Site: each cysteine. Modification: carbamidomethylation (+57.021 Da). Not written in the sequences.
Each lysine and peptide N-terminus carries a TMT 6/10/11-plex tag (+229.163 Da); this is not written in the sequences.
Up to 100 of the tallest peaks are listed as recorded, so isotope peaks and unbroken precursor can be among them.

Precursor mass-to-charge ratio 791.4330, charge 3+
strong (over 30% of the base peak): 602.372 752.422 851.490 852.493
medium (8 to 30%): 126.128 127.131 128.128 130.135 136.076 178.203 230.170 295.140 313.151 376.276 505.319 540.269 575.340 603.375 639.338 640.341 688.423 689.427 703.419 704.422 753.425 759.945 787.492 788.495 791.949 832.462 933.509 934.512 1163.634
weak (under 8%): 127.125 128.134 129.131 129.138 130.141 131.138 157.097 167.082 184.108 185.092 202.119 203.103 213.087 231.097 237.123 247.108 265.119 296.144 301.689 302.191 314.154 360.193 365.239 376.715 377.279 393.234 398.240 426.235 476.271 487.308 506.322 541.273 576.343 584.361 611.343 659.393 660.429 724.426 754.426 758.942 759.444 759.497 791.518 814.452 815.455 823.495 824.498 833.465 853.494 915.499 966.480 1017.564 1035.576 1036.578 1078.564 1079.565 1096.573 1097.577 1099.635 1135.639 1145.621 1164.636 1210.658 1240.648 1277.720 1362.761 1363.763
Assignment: YM(ox)VLVPSQLYTETPEK
Match confidence: 0.99
Not ruled out: nothing close
Modifications: oxidation on M2
Formula: C103[13C]8H176N20[15N]2O32S
Theoretical neutral mass: 2371.2751 Da
Precursor error: +0.9 ppm
Explained intensity: 91%
Backbone bonds with an ion: 14 of 15
Observed mass: 2371.277 Da
Residues the ladder does not order: P6-S7
Fragment assignments:
376.276,y1 +K
505.319,y2 +E
602.372,y3 +P
301.689,y3^2+
703.419,y4 +T
832.462,y5 +E
933.509,y6 +T
1096.573,y7 +Y
393.234,b1 +Y
540.269,b2 +M(ox)
639.338,b3 +V
752.422,b4 +L
851.490,b5 +V
1035.576,b7 +PS
1163.634,b8 +Q
487.308,y2-18
584.361,y3-18
814.452,y5-18
915.499,y6-18
1078.564,y7-18
476.271,b2-64
575.340,b3-64
688.423,b4-64
787.492,b5-64
1017.564,b7-18
1099.635,b8-64
1145.621,b8-18
365.239,a1
611.343,a3
724.426,a4
823.495,a5
1135.639,a8
157.097,internal PS-28
167.082,internal PS-18
185.092,internal PS
203.103,internal TE-28
213.087,internal TE-18
231.097,internal TE
237.123,internal YT-28
247.108,internal YT-18
265.119,internal YT
295.140,internal PSQ-18
313.151,internal PSQ
360.193,internal M(ox)VL
426.235,internal PSQL
136.076,imm Y
230.170,intact tag
126.128,reporter
127.125,reporter
127.131,reporter
128.128,reporter
128.134,reporter
129.131,reporter
129.138,reporter
130.135,reporter
130.141,reporter
131.138,reporter
296.144,internal PSQ-18 M+1
302.191,y3^2+ M+1
314.154,internal PSQ M+1
377.279,y1 M+1
506.322,y2 M+1
541.273,b2 M+1
576.343,b3-64 M+1
603.375,y3 M+1
640.341,b3 M+1
689.427,b4-64 M+1
704.422,y4 M+1
753.425,b4 M+1
754.426,b4 M+2
788.495,b5-64 M+1
815.455,y5-18 M+1
824.498,a5 M+1
833.465,y5 M+1
852.493,b5 M+1
853.494,b5 M+2
934.512,y6 M+1
1036.578,b7 M+1
1079.565,y7-18 M+1
1097.577,y7 M+1
1164.636,b8 M+1

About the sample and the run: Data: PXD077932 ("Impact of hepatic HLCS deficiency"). Source organism: Mus musculus. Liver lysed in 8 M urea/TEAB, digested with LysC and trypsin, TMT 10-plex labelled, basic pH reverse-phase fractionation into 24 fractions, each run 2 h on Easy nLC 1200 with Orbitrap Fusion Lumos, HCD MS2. Sample conditions: run type: fraction series; material: liver; genotype: Hlcs floxed; time: 24 h fasted; tmt mix: eGFP-injected control and iCre-injected Hlcs liver knockout; fraction: 8. Proteins were digested with trypsin. Which instrument and fragmentation? Orbitrap Fusion Lumos and HCD.